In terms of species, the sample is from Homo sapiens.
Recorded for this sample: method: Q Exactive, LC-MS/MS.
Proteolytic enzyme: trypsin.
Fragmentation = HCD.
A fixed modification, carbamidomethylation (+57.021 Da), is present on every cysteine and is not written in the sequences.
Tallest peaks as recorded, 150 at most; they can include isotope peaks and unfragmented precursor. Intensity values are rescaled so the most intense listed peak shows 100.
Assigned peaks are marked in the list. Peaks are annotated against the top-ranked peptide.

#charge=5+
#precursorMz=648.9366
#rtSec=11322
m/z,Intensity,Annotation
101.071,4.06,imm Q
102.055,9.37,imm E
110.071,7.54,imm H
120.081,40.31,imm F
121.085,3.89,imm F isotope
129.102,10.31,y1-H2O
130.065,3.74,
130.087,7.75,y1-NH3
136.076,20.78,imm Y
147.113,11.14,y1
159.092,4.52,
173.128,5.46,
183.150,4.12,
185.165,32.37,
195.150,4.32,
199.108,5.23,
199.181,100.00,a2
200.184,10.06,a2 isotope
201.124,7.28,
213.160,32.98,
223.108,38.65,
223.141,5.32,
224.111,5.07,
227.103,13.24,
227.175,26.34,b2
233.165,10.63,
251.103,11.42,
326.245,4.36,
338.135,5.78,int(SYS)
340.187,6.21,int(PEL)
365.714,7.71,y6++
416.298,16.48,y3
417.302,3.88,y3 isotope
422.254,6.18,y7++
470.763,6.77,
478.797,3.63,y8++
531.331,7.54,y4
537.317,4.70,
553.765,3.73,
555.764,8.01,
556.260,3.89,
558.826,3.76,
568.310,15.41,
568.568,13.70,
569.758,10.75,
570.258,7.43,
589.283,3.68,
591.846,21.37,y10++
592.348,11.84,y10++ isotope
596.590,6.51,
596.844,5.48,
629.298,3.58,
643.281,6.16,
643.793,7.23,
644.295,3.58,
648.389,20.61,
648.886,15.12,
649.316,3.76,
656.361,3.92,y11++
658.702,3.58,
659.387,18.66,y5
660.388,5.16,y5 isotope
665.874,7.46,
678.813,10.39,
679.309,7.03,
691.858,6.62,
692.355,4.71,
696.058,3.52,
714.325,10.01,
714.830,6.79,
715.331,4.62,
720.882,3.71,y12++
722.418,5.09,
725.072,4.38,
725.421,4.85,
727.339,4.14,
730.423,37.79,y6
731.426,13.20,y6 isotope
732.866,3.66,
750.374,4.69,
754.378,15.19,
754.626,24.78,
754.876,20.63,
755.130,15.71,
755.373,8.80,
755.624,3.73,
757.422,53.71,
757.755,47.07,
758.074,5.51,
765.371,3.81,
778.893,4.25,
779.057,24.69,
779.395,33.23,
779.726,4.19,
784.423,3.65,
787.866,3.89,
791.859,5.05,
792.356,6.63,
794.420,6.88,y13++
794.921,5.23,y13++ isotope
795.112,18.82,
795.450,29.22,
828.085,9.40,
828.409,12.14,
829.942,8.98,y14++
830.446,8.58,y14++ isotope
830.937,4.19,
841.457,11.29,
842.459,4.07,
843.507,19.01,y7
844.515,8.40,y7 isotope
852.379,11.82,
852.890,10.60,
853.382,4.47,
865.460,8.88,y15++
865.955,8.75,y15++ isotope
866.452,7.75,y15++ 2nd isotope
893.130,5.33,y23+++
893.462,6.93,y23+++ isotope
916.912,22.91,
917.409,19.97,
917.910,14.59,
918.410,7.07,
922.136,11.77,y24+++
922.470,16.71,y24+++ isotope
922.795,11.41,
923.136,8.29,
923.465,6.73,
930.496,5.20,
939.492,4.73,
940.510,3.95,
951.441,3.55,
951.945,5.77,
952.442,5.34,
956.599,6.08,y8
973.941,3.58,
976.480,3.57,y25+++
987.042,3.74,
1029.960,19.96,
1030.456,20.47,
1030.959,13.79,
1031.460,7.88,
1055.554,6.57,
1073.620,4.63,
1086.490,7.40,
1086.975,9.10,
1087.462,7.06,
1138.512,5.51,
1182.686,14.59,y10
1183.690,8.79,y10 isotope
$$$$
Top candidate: LISYSYMVRGGHFAAFEEPELLAQDIRK
Match probability: 0.99
Chemical formula: C148H226N38O42S
Calculated monoisotopic mass: 3239.6438 Da
Backbone bonds with an ion: 17 of 27
Organism: Homo sapiens
Residues the ladder does not order: Y6-F13, P19-E20, I26-R27